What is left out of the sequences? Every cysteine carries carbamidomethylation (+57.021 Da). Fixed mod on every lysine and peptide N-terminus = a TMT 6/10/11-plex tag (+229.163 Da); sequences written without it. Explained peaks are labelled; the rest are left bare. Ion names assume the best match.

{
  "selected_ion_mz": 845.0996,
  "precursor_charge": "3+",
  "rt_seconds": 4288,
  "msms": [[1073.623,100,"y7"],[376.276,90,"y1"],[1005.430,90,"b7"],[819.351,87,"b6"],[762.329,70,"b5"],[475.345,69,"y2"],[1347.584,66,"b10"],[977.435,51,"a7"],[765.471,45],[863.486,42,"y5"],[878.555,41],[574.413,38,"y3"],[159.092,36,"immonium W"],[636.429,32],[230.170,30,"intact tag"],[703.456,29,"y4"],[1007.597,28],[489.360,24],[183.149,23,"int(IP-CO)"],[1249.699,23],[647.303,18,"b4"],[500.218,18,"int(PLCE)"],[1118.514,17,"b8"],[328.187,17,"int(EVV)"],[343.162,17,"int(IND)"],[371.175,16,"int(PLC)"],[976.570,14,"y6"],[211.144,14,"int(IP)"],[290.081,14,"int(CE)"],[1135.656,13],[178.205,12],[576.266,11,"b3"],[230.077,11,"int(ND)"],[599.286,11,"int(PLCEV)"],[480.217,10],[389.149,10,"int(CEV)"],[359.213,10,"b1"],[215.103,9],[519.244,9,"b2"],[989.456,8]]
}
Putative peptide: ECGADGWINDIPLCEVVK (prob. 0.99)
Theoretical neutral mass: 2532.2758 Da | Precursor mass error: +0.5 ppm | Intensity explained: 81% | Protein's organism: Mus musculus | Neutral mass: 2532.277 Da | Residues whose order the peaks leave open: N9-D10

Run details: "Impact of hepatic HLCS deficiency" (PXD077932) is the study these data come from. The analysed material came from Mus musculus. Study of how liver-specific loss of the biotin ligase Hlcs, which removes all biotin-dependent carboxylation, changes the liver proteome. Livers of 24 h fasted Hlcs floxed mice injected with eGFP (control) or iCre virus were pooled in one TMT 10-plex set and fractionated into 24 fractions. Experimental condition: run type: fraction series; material: liver; genotype: Hlcs floxed; time: 24 h fasted; tmt mix: eGFP-injected control and iCre-injected Hlcs liver knockout; fraction: 13. The proteins were cleaved with trypsin. Note that the data were acquired on Orbitrap Fusion Lumos with HCD fragmentation.